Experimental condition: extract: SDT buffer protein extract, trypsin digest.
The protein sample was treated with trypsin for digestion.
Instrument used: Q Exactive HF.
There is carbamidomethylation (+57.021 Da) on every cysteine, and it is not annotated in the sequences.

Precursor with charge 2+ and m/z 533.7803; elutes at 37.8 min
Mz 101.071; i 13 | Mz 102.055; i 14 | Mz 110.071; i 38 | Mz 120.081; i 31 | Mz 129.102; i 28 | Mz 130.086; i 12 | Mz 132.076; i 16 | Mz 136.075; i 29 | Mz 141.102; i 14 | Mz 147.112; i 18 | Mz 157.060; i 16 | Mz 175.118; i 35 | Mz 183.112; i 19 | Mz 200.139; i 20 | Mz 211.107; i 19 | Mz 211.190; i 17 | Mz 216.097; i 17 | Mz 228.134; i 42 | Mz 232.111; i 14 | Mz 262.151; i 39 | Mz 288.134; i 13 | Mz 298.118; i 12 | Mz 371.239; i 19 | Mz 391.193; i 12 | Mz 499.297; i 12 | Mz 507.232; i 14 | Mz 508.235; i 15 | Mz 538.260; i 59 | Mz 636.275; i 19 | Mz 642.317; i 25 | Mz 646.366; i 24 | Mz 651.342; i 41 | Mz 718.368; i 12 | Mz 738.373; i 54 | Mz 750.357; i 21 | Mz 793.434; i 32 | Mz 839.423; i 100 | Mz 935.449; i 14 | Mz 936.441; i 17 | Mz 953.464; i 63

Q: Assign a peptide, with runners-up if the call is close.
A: INTSIFESR
Reliability: 99%

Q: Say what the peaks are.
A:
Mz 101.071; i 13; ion n/a | Mz 102.055; i 14; ion immonium E | Mz 110.071; i 38; ion n/a | Mz 120.081; i 31; ion immonium F | Mz 129.102; i 28; ion n/a | Mz 130.086; i 12; ion n/a | Mz 132.076; i 16; ion n/a | Mz 136.075; i 29; ion n/a | Mz 141.102; i 14; ion n/a | Mz 147.112; i 18; ion n/a | Mz 157.060; i 16; ion n/a | Mz 175.118; i 35; ion y1 | Mz 183.112; i 19; ion n/a | Mz 200.139; i 20; ion a2 | Mz 211.107; i 19; ion b2-NH3 | Mz 211.190; i 17; ion n/a | Mz 216.097; i 17; ion internal NT | Mz 228.134; i 42; ion b2 | Mz 232.111; i 14; ion n/a | Mz 262.151; i 39; ion y2 | Mz 288.134; i 13; ion n/a | Mz 298.118; i 12; ion n/a | Mz 371.239; i 19; ion n/a | Mz 391.193; i 12; ion y3 | Mz 499.297; i 12; ion n/a | Mz 507.232; i 14; ion n/a | Mz 508.235; i 15; ion n/a | Mz 538.260; i 59; ion y4 | Mz 636.275; i 19; ion n/a | Mz 642.317; i 25; ion n/a | Mz 646.366; i 24; ion n/a | Mz 651.342; i 41; ion y5 | Mz 718.368; i 12; ion n/a | Mz 738.373; i 54; ion y6 | Mz 750.357; i 21; ion n/a | Mz 793.434; i 32; ion n/a | Mz 839.423; i 100; ion y7 | Mz 935.449; i 14; ion y8-H2O | Mz 936.441; i 17; ion y8-NH3 | Mz 953.464; i 63; ion y8

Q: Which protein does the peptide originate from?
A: Trichohyalin-like isoform X1 (LOC116302387, A0A6P8IMB6, Actinia tenebrosa), residues 1141 to 1149.

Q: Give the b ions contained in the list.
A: b2.